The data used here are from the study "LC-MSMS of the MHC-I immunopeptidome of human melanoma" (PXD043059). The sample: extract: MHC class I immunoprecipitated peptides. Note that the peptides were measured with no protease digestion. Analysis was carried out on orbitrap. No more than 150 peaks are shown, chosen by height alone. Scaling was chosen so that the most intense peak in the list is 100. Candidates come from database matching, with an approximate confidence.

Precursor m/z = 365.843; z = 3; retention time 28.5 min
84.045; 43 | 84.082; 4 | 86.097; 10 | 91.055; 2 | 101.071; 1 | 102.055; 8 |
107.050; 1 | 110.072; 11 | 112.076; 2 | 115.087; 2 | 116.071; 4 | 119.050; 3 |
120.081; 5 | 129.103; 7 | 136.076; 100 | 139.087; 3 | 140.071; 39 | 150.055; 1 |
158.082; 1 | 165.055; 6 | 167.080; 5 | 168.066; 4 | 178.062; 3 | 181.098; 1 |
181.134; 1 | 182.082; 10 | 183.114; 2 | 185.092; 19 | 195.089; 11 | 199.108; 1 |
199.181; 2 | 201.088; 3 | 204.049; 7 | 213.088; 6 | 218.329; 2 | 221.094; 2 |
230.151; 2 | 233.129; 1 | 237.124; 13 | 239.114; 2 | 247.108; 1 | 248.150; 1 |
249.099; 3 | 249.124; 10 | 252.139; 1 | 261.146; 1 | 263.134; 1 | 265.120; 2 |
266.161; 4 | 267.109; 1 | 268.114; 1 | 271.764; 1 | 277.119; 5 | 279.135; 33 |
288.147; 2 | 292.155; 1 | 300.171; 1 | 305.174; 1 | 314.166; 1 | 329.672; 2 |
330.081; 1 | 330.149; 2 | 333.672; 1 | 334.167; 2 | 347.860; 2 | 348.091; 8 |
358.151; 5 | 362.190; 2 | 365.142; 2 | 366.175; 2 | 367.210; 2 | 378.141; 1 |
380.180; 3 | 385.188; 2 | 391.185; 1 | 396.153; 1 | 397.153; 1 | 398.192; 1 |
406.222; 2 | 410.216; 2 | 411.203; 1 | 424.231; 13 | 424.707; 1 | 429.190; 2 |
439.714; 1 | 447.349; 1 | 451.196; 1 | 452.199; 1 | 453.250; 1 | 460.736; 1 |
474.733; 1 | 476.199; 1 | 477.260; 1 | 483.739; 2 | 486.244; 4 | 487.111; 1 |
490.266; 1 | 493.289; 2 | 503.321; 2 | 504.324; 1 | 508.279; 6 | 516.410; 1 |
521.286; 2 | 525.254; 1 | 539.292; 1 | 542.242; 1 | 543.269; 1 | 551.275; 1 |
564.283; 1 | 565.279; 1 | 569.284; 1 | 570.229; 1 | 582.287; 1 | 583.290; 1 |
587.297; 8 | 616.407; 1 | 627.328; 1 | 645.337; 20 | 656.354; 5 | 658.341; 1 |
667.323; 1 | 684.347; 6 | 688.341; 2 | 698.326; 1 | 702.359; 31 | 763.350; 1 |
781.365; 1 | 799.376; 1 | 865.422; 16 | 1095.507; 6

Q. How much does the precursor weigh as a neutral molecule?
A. Mass (neutral) 1094.507 Da, computed as (m/z − 1.00728) × 3.

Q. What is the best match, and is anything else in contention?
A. ETYGHKTPY
Posterior probability: 99%

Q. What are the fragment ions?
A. y1 at 182.082; y2 at 279.135; y3 at 380.180; y4 at 508.279; y5 at 645.337; y6 at 702.359; y7 at 865.422; y8++ at 483.739; y4-H2O at 490.266; y5-H2O at 627.328; y5-H2O++ at 314.166; y6-H2O at 684.347; y8-H2O++ at 474.733; b2-H2O at 213.088; b5-H2O at 570.229; b6-H2O at 698.326; b7-H2O at 799.376; a1 at 102.055; parent at 1095.507; internal-TP-H2O at 181.098; internal-GH at 195.089; internal-TP at 199.108; internal-YG at 221.094; internal-KT at 230.151; internal-TY-CO at 237.124; internal-TY-H2O at 247.108; internal-TY at 265.120; internal-HK at 266.161; internal-YGH at 358.151; internal-HKT at 367.210; internal-GHKT at 424.231; internal-YGHK at 486.244; imm. E-H2O at 84.045; imm. K-NH3 at 84.082; imm. H at 110.072; imm. Y at 136.076

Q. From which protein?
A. C-C motif chemokine 28 (CCL28, Q9NRJ3), residues 119 to 127.